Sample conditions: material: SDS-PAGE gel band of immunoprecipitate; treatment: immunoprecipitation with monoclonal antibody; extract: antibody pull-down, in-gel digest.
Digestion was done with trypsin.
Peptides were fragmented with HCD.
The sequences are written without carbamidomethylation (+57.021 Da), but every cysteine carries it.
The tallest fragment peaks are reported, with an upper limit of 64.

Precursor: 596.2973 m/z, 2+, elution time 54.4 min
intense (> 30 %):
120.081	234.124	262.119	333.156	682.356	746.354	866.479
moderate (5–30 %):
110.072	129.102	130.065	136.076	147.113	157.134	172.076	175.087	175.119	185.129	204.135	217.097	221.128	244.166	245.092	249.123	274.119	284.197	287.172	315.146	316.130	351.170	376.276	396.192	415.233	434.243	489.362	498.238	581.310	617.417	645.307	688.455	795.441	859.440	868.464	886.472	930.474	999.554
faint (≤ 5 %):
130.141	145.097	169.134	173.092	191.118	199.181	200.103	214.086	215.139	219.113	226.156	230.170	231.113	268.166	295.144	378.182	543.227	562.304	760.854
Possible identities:
- NFAITFFM[Oxidation]GK, 99%
Modifications: oxidation on M8 | Elemental formula: C57H82N12O14S | Share of listed intensity explained: 75% | Bond coverage: 8 of 9 | Species: Homo sapiens
Matched peaks: F immonium = 120.081 | y1-H2O = 129.102 | y1 = 147.113 | int(AI-CO) = 157.134 | int(AI) = 185.129 | int(FA-CO) = 191.118 | y2 = 204.135 | int(IT) = 215.139 | int(FA) = 219.113 | int(TF-CO) = 221.128 | int(TF-H2O) = 231.113 | a2 = 234.124 | b2-NH3 = 245.092 | int(TF) = 249.123 | b2 = 262.119 | y3-CH4SO = 287.172 | int(FF) = 295.144 | b3-H2O = 315.146 | b3-NH3 = 316.130 | b3 = 333.156 | y3 = 351.170 | int(TFF-H2O) = 378.182 | int(TFF) = 396.192 | y4-CH4SO = 434.243 | y4 = 498.238 | int(TFFM[Oxidation]) = 543.227 | y5-CH4SO = 581.310 | y5 = 645.307 | y6-CH4SO = 682.356 | y6 = 746.354 | y7-CH4SO = 795.441 | y7 = 859.440 | y8-CH4SO = 866.479 | y8 = 930.474